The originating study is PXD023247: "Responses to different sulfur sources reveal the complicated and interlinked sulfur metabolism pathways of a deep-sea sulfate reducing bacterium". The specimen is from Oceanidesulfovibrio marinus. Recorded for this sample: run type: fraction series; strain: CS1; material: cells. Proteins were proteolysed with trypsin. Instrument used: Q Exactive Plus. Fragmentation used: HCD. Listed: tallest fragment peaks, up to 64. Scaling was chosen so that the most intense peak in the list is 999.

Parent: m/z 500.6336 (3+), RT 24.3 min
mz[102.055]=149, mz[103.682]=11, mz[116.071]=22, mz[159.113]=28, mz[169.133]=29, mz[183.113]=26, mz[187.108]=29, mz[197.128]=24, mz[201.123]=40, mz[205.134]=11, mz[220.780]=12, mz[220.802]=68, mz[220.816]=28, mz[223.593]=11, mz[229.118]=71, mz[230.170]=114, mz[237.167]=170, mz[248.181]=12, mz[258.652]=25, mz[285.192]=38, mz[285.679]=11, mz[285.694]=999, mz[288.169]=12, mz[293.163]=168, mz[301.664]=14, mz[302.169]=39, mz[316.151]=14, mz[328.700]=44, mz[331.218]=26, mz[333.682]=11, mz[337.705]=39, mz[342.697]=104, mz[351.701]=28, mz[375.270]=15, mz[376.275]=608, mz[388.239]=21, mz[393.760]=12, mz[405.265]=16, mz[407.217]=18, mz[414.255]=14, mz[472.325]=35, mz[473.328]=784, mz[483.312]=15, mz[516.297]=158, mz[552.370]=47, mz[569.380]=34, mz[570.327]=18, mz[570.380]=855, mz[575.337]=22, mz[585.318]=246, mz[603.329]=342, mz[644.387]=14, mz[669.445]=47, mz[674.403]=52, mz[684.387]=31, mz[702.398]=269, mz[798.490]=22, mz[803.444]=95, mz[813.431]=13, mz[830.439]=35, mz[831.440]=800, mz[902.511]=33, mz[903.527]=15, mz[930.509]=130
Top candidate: (+229.16)-TGQSVEVPPK(+229.16)
Probability: 99%
Calculated monoisotopic mass: 1498.8761 Da
Error: +1.9 ppm
Bond coverage: 9 of 9
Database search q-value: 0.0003
Observed mass: 1498.879 Da
Residues the ladder does not order: none
Peak identities: 102.06 [imm E] | 159.11 [int. SV-28] | 169.13 [int. VP-28] | 187.11 [int. SV] | 197.13 [int. VP] | 201.12 [int. VE-28] | 229.12 [int. VE] | 230.17 [intact tag] | 237.17 [y(2)^2] | 285.69 [y(3)^2] | 316.15 [int. SVE] | 331.22 [b(1)] | 376.28 [y(1)] | 388.24 [b(2)] | 473.33 [y(2)] | 516.30 [b(3)] | 552.37 [y(3)-18] | 570.38 [y(3)] | 575.34 [a(4)] | 585.32 [b(4)-18] | 603.33 [b(4)] | 669.45 [y(4)] | 674.40 [a(5)] | 684.39 [b(5)-18] | 702.40 [b(5)] | 798.49 [y(5)] | 803.44 [a(6)] | 813.43 [b(6)-18] | 831.44 [b(6)] | 902.51 [a(7)] | 930.51 [b(7)]